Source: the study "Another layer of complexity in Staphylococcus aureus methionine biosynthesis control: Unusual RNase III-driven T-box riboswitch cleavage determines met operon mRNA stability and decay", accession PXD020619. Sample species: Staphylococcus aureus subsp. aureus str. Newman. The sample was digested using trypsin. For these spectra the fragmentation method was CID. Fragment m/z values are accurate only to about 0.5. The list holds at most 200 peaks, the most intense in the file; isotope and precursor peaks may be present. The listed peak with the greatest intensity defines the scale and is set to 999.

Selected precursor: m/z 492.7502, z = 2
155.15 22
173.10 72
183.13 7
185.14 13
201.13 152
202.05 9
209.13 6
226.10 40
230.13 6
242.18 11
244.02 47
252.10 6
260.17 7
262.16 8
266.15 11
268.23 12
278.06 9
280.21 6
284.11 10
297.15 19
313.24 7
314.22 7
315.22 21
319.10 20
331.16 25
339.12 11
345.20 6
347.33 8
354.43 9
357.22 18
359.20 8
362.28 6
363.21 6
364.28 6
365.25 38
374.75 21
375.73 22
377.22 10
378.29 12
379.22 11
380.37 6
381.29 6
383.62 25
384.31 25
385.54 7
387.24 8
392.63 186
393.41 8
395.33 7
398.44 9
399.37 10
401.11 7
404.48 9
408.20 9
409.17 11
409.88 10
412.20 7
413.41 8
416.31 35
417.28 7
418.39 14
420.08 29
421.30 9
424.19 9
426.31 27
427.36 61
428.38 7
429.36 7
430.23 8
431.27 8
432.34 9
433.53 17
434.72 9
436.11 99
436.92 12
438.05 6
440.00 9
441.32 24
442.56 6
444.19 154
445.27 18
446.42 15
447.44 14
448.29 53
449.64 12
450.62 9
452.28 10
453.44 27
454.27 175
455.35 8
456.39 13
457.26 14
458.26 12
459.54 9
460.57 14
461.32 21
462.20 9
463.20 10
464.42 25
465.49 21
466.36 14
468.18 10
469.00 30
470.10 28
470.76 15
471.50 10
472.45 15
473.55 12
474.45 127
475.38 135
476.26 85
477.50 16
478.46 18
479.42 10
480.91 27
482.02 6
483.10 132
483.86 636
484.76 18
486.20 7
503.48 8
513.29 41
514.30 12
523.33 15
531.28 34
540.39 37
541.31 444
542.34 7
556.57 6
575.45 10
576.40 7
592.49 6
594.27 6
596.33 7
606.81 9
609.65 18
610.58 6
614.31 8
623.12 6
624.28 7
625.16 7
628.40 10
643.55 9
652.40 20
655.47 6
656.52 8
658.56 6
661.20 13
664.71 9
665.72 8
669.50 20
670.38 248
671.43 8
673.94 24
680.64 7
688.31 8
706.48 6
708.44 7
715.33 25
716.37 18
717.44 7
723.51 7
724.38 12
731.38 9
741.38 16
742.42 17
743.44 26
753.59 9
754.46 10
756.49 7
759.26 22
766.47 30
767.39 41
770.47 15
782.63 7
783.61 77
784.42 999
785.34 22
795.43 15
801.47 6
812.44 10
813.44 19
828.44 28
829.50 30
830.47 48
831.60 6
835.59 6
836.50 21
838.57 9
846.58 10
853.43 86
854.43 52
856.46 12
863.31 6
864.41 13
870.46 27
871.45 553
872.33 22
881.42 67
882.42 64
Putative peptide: ISNESPMAK(+8) (very strong, 99%)
Molecular formula: C34[13C]6H69N9[15N]2O15S | Theoretical neutral mass: 983.4837 Da | Intensity explained: 60% | Bonds covered: 7 of 8 | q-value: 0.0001 | Precursor neutral mass: 983.486 Da | Stretches of unproven order: P6-M7
Peaks accounted for: 784.42 [y(7)] | 483.86 [p-H2O^2] | 871.45 [y(8)] | 541.31 [y(5)] | 670.38 [y(6)] | 392.63 [y(7)^2] | 454.27 [y(4)] | 444.19 [b(4)] | 201.13 [b(2)] | 436.11 [y(8)^2] | 853.43 [y(8)-H2O] | 173.10 [a(2)] | 830.47 [b(8)] | 767.39 [y(7)-NH3] | 513.29 [b(5)-H2O] | 226.10 [y(2)] | 531.28 [b(5)] | 766.47 [y(7)-H2O] | 426.31 [b(4)-H2O] | 759.26 [b(7)] | 785.34 [y(7) M+1] | 872.33 [y(8) M+1] | 155.15 [y(1)] | 315.22 [b(3)] | 445.27 [b(4) M+1] | 514.30 [b(5)-H2O M+1] | 455.35 [y(4) M+1] | 671.43 [y(6) M+1] | 542.34 [y(5) M+1] | 831.60 [b(8) M+1]